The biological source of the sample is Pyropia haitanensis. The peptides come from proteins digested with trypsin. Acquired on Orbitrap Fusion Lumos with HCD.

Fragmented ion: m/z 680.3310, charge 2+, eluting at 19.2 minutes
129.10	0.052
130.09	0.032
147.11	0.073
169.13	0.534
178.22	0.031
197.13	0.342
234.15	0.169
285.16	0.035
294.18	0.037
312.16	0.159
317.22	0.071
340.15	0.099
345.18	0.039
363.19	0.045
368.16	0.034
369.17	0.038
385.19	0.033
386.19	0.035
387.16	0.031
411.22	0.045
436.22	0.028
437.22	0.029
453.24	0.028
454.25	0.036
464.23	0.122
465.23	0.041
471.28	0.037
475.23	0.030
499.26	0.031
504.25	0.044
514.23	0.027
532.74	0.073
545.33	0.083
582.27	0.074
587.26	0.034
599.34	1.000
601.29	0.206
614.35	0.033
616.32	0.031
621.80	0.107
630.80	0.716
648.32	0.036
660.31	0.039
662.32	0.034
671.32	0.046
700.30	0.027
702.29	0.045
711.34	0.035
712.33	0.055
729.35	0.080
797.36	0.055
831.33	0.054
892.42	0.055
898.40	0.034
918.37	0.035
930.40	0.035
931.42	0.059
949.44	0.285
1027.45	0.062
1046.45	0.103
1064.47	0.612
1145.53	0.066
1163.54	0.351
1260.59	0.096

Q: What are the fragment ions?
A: 147.11 (y1 +K) | 234.15 (y2 +S) | 363.19 (y3 +E) | 464.23 (y4 +T) | 601.29 (y5 +H) | 729.35 (y6 +Q) | 892.42 (y7 +Y) | 949.44 (y8 +G) | 475.23 (y8^2+) | 1064.47 (y9 +D) | 532.74 (y9^2+) | 1163.54 (y10 +V) | 582.27 (y10^2+) | 1260.59 (y11 +P) | 630.80 (y11^2+) | 197.13 (b2 +VP) | 411.22 (b4 +VD) | 129.10 (y1-H2O) | 130.09 (y1-NH3) | 345.18 (y3-H2O) | 711.34 (y6-H2O) | 712.33 (y6-NH3) | 931.42 (y8-H2O) | 1046.45 (y9-H2O) | 1145.53 (y10-H2O) | 621.80 (y11-H2O^2+) | 169.13 (a2) | 671.32 (prec-H2O^2+) | 312.16 (PVD internal)

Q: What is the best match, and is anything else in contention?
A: VPVDGYQHTESK
Assignment confidence: 0.99
Also possible: none found

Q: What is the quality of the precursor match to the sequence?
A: We calculate m/z 680.3306, so the error is +0.6 ppm.